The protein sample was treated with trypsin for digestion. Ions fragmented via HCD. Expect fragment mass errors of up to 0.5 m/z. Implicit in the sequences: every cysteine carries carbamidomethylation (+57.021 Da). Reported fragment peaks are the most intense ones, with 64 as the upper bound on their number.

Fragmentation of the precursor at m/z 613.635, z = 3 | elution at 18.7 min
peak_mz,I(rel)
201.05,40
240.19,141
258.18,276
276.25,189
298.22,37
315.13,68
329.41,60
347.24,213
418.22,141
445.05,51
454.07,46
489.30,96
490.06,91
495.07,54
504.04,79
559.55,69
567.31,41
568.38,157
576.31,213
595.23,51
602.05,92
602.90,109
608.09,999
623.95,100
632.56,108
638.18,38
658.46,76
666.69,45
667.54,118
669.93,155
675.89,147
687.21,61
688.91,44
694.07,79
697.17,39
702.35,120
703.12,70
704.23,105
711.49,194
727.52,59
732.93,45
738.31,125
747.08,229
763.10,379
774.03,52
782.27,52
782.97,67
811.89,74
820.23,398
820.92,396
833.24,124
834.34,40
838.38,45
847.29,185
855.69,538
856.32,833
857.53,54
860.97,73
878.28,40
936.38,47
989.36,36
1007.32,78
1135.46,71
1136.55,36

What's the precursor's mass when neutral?
The m/z less the proton mass (1.00728), all multiplied by 3, is 1837.883 Da.

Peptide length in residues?
Number of residues: 17.

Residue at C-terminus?
K (lysine).

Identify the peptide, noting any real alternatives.
1. KADADRYSVEQSAAAEK: 0.99

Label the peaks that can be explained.
258.18 [y2-H2O]; 276.25 [y2]; 298.22 [b3-NH3]; 315.13 [b3]; 347.24 [y3]; 418.22 [y4]; 489.30 [y5]; 568.38 [b10²⁺]; 576.31 [y6]; 632.56 [b11²⁺]; 669.93 [y12²⁺]; 675.89 [b12²⁺]; 702.35 [b13-H2O²⁺]; 704.23 [y7]; 711.49 [b13²⁺]; 727.52 [y13²⁺]; 738.31 [b14-NH3²⁺ or b14-H2O²⁺]; 747.08 [b14²⁺]; 763.10 [y14²⁺]; 782.27 [b15²⁺]; 820.23 [y15²⁺ or b7]; 833.24 [y8]; 834.34 [y8 13C]; 856.32 [y16²⁺]; 1135.46 [b10]; 1136.55 [b10 13C]